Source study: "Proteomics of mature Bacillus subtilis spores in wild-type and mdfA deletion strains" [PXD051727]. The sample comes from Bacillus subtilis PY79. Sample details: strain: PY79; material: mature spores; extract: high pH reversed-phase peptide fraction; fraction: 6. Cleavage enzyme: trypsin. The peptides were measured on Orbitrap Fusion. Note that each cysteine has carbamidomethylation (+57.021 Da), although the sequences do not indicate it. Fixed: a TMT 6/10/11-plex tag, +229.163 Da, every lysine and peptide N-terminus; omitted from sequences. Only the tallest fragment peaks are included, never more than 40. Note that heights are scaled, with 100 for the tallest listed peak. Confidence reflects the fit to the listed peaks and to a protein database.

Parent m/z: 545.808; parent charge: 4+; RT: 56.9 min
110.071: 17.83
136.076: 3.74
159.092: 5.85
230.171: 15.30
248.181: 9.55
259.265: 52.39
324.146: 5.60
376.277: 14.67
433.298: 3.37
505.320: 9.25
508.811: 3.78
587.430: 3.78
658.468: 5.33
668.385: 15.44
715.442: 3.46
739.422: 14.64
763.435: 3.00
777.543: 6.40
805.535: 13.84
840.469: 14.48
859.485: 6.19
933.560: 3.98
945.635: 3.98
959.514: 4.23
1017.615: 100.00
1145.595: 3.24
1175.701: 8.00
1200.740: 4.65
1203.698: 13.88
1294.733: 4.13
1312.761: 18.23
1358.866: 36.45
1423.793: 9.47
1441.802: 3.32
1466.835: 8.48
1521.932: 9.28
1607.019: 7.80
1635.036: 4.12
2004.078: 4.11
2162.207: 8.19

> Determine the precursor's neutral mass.
2179.203 Da = 4 × (m/z − 1.00728).

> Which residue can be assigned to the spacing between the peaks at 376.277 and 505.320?
The gap equals 129.043 and corresponds to glutamate (E), which has a residue mass of 129.043.

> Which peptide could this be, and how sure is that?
{"KAFPDWHTAYEK": "99%"}

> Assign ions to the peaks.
{"1017.615": "b5", "110.071": "imm(H)", "668.385": "y3", "230.171": "cleaved tag", "376.277": "y1", "739.422": "y4", "840.469": "y5", "1203.698": "b6", "805.535": "b3", "1423.793": "b8-H2O", "505.320": "y2", "1175.701": "a6", "777.543": "a3", "159.092": "imm(W)", "324.146": "internal WH", "658.468": "b2", "959.514": "y6-H2O", "587.430": "b1", "136.076": "imm(Y)", "1441.802": "b8", "1145.595": "y7-H2O"}

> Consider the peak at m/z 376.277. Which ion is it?
The peak at m/z 376.277 is y1: the last residue (K), charge 1+.

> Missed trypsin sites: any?
The peptide has 1, after K1.

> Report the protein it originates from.
Putative acyl-CoA thioesterase YneP (yneP, Q45061), residues 124 to 135.

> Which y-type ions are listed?
y1, y2, y3, y4 and y5.